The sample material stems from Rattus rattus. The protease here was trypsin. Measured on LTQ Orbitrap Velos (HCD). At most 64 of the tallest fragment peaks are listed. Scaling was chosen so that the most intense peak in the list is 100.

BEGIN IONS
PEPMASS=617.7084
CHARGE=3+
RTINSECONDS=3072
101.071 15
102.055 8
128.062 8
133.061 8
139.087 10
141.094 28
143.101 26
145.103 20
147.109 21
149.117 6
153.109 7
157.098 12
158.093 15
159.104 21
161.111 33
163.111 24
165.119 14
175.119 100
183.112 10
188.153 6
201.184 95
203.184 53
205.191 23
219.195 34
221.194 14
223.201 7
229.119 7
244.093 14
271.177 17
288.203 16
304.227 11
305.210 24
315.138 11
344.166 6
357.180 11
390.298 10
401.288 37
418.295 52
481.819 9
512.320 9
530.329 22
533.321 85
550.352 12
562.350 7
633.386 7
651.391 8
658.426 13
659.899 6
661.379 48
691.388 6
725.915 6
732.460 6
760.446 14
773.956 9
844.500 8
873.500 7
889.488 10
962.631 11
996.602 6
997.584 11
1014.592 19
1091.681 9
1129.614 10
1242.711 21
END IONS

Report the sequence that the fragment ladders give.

The precursor ion at m/z 617.7084 carries charge 3+, so its neutral mass is 1850.103 Da.

Reading the y ions from the C-terminus, with water plus a proton (19.018) as the start:
y1 175.119: +156.101 = R
y2 288.203: +113.084 = L/I
y3 401.288: +113.085 = L/I
y4 530.329: +129.041 = E
y5 962.631: +432.302 = K(+304.21)
y6 1091.681: +129.050 = E
The gap from the last y ion to the whole peptide (MH+) is 759.43, which corresponds to a stretch that the mass alone does not identify

b ions, from the N-terminus, starting at a proton (1.007):
b1 418.295: +417.288 = L/I with the terminal +304.21
b2 533.321: +115.026 = D
b3 661.379: +128.058 = Q
b4 760.446: +99.067 = V
b5 889.488: +129.042 = E

The spectrum matches [iTRAQ8plex]-LDQVEK[iTRAQ8plex]ELLR, whose calculated mass is 1850.109 Da. The mass differences alone cannot distinguish L from I.

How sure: near certain
Peak assignments: imm. Q (101.071), imm. E (102.055), y1-NH3 (158.093), y1 (175.119), internal VE (229.119), internal DQ (244.093), y2-NH3 (271.177), y2 (288.203), cleaved tag (305.210), internal QVE (357.180), a1 (390.298), y3 (401.288), b1 (418.295), y5++ (481.819), y4-H2O (512.320), y4 (530.329), b2 (533.321), internal EK[iTRAQ8plex] (562.350), a3 (633.386), y8-NH3++ (651.391), y8++ (659.899), b3 (661.379), internal EK[iTRAQ8plex]E (691.388), b7++ (725.915), a4 (732.460), b4 (760.446), b8-NH3++ (773.956), b5 (889.488), y5 (962.631), y6 (1091.681)